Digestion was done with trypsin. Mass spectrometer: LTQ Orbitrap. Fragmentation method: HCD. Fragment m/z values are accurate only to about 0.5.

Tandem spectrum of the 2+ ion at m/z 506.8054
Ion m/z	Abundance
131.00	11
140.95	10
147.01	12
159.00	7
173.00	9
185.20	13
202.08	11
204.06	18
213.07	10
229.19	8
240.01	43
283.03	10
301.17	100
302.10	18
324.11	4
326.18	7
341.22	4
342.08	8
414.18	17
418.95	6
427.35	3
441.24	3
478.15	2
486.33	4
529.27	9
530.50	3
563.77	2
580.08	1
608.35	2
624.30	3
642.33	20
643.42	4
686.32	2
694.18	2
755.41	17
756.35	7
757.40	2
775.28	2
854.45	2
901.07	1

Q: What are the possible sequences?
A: ATEALLLGPK (confidence 0.98)

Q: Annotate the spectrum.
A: [(301.17, "y3+"), (302.10, "b3+"), (414.18, "y4+"), (147.01, "y1+"), (283.03, "y3-H2O+"), (173.00, "b2+"), (486.33, "b5+")]

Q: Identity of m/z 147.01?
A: The peak at m/z 147.01 is the ion y1+, which here means the last residue (K), charge 1+.

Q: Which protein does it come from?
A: Teneurin-3 (tenm3, Q9W7R4), residues 1272 to 1281.